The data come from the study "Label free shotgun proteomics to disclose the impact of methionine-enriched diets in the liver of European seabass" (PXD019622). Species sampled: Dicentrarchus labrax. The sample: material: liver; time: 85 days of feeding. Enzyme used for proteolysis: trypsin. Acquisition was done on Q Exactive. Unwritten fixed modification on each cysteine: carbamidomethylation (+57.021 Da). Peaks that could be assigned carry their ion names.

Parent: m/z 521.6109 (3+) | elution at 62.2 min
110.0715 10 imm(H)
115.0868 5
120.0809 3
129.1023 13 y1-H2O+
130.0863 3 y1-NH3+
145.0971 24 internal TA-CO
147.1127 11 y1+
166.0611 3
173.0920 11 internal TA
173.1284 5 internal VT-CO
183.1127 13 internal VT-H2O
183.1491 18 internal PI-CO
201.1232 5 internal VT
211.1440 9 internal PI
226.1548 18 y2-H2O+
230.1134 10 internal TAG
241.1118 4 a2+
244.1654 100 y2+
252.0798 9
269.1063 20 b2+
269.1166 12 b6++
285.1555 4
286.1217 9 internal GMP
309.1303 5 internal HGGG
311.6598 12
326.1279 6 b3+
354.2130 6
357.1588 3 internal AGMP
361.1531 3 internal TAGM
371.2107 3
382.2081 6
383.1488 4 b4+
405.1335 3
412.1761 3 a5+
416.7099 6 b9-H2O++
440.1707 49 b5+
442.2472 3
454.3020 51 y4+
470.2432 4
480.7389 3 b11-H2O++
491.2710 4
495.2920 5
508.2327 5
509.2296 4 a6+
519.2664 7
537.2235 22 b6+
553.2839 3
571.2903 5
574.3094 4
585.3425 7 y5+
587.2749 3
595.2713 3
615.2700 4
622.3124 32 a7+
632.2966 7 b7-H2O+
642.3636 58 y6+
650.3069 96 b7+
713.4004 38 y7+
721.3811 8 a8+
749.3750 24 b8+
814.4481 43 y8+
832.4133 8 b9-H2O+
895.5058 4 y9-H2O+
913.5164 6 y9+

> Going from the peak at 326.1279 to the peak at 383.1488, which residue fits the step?
Here the gap is 57.0209, a match for glycine (G) with its residue mass of 57.0215.

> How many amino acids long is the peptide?
The peptide has 16 residues.

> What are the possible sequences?
MHGGGPIVTAGMPLPK
Conf.: 0.99